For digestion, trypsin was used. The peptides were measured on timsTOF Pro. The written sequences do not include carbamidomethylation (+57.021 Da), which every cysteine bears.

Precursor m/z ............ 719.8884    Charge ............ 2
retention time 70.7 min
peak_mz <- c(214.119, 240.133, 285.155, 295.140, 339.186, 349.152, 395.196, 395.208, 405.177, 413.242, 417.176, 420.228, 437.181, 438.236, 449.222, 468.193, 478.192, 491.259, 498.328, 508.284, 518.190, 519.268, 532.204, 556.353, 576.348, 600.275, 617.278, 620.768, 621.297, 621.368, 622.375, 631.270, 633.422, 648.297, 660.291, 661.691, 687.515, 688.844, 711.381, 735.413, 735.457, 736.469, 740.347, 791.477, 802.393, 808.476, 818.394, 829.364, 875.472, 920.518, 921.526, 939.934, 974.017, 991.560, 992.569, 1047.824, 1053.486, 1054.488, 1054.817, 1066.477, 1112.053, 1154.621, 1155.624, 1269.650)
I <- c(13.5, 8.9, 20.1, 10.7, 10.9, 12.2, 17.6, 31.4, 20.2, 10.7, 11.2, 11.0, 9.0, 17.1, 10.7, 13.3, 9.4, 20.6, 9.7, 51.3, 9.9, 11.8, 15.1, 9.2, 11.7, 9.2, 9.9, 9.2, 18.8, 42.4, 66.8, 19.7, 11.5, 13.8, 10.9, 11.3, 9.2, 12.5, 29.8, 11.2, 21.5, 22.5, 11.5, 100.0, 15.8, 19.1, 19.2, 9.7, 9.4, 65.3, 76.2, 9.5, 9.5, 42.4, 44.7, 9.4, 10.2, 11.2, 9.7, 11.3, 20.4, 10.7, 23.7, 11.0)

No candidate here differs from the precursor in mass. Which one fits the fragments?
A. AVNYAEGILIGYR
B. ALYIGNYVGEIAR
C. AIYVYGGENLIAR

Candidate A. Ion types: b and y; matched: 10 for A, 0 for B and 0 for C.

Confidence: secure
Assignments:
ion	m/z
b3	285.16
NYA internal	349.15
y3	395.21
NYAE internal	478.19
y4-NH3	491.26
y4	508.28
y5	621.37
b6-NH3	631.27
b6	648.30
precursor-NH3^2	711.38
y7	791.48
b8	818.39
y8	920.52
y8 13C	921.53
y9	991.56
y9 13C	992.57
y10	1154.62